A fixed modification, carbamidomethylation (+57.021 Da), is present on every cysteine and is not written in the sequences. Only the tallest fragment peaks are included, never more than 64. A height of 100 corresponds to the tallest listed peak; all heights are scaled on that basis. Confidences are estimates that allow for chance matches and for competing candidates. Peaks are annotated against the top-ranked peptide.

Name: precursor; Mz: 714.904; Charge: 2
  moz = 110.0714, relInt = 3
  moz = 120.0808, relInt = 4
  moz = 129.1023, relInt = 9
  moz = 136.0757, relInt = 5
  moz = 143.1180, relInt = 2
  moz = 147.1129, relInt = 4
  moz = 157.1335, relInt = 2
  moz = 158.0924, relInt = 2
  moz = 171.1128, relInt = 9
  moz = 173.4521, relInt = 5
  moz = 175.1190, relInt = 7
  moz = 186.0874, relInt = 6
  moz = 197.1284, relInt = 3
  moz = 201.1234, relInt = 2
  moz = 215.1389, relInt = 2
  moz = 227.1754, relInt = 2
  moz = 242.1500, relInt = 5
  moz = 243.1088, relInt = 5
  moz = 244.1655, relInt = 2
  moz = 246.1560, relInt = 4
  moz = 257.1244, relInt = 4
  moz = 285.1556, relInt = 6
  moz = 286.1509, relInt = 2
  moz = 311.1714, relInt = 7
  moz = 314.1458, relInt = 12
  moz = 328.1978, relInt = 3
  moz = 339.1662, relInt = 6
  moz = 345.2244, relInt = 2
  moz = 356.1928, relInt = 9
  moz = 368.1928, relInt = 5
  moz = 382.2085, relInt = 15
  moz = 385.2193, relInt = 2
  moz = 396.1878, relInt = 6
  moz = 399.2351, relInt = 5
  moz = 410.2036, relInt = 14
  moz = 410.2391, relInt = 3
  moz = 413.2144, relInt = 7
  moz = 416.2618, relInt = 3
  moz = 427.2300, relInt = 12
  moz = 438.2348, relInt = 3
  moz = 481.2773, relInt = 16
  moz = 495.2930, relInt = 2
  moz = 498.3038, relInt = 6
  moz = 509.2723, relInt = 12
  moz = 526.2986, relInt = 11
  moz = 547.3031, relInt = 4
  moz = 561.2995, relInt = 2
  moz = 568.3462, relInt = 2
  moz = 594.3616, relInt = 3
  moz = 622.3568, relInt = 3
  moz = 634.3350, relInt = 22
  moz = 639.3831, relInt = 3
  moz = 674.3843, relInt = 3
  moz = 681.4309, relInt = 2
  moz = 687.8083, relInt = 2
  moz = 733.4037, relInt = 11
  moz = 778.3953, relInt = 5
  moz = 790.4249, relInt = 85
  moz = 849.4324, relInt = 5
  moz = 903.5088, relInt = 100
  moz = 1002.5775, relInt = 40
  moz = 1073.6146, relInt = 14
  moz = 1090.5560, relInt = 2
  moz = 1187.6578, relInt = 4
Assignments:
143.1180: a2
158.0924: y1-NH3
171.1128: b2
175.1190: y1
186.0874: int AN
242.1500: b3
243.1088: int GAN
246.1560: y2
257.1244: int ANA
285.1556: int NAV
314.1458: int GANA
328.1978: y3-NH3
339.1662: b4-NH3
345.2244: y3
356.1928: b4
399.2351: y4-NH3
410.2036: b5-NH3
416.2618: y4
427.2300: b5
498.3038: a6
509.2723: b6-NH3
526.2986: b6
547.3031: y5
622.3568: b7-NH3
634.3350: y6
639.3831: b7
733.4037: y7
790.4249: y8
903.5088: y9
1002.5775: y10
1073.6146: y11
1187.6578: y12
Proposed peptide: LGANAVLGVSMAVAR (99%)
Modifications: none | Molecular formula: C61H109N19O18S | Explained intensity: 75% | Bond coverage: 13 of 14 | Residues the ladder does not order: L1-G2

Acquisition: The study covers Sulfurospirillum multivorans and Sulfurospirillum cavolei NBRC 109482. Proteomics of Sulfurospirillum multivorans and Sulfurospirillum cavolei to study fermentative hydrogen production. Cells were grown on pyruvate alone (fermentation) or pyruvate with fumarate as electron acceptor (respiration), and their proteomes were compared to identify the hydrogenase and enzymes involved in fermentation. Recorded for this sample: material: cells; extract: crude extract, short SDS gel cleanup. Digested with trypsin. The measurements used Orbitrap Fusion as the mass spectrometer and HCD for fragmentation.